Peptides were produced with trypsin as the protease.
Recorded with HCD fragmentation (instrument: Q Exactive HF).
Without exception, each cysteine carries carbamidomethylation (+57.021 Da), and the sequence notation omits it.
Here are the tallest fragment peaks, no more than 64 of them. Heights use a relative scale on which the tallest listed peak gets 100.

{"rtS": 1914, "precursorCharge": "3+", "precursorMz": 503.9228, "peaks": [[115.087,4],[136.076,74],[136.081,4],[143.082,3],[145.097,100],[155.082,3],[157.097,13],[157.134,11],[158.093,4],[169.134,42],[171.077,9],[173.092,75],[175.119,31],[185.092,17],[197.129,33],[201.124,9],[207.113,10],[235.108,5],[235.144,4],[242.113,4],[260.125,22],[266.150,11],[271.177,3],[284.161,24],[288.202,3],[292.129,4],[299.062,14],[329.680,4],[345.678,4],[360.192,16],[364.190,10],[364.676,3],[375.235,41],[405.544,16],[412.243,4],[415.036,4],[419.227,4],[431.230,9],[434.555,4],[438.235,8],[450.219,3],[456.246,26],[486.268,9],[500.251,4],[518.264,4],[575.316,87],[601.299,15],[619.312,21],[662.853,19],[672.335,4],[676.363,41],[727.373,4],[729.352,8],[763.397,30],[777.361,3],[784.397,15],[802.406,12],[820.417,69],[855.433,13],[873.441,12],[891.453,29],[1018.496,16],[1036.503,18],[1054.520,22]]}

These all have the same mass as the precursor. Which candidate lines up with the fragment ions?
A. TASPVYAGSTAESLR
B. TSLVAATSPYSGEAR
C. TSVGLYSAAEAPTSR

The answer is TASPVYAGSTAESLR, option A.

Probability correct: 0.99
Peak labels:
145.10: a2
575.32: y5
173.09: b2
136.08: immonium Y
820.42: y8
169.13: internal PV-CO
375.24: y3
676.36: y6
197.13: internal PV
175.12: y1
763.40: y7
891.45: y9
456.25: b5
284.16: internal SPV
260.13: b3
1054.52: y10
619.31: b6
1036.50: y10-H2O
185.09: internal SP
360.19: internal PVY
601.30: b6-H2O
157.10: internal SP-CO
802.41: y8-H2O
873.44: y9-H2O
266.15: internal SPV-H2O
207.11: internal YA-CO
486.27: y4-H2O
201.12: internal SL
431.23: internal PVYA
729.35: b8-H2O
438.24: b5-H2O
235.11: internal YA
329.68: y6-H2O^2+
672.34: b7-H2O
292.13: internal YAG
158.09: y1-NH3
242.11: b3-H2O
155.08: b2-H2O
288.20: y2
271.18: y2-NH3